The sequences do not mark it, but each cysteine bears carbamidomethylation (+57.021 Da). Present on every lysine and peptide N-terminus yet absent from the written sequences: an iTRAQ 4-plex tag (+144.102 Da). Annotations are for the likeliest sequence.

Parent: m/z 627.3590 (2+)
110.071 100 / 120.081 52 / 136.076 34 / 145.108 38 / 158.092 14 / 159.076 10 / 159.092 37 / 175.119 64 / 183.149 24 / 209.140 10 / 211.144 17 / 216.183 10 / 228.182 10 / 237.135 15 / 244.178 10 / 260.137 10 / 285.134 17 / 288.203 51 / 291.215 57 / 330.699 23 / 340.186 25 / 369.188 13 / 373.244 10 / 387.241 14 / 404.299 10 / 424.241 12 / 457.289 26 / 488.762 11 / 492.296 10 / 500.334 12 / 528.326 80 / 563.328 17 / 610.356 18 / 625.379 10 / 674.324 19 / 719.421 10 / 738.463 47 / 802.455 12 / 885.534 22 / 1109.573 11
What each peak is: {"y3": 369.19, "b1": 244.18, "b3": 457.29, "b4": 528.33, "b5": 625.38, "b6": 738.46, "b7": 885.53, "a1": 216.18, "a4": 500.33, "imm H": 110.07, "imm F": 120.08, "tag ion": 145.11}
What it could be:
  VVNAPIFHVN [very high]
Formula: C56[13C]3H92N15[15N]O14; Calculated monoisotopic mass: 1252.7050 Da; Intensity explained: 42%; Cleavages seen: 6 of 9; Peptide ends: one end was not made by the enzyme; Order not fixed by the main ion series: V2-N3, H8-N10

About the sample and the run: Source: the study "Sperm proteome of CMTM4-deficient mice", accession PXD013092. Sample origin: Mus musculus. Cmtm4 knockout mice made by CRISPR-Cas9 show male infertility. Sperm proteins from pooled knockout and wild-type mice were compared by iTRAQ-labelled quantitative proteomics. Recorded for this sample: material: sperm; itraq mix: Cmtm4 knockout and wild type. The proteins were cleaved with trypsin. For these measurements the instrument was Q Exactive.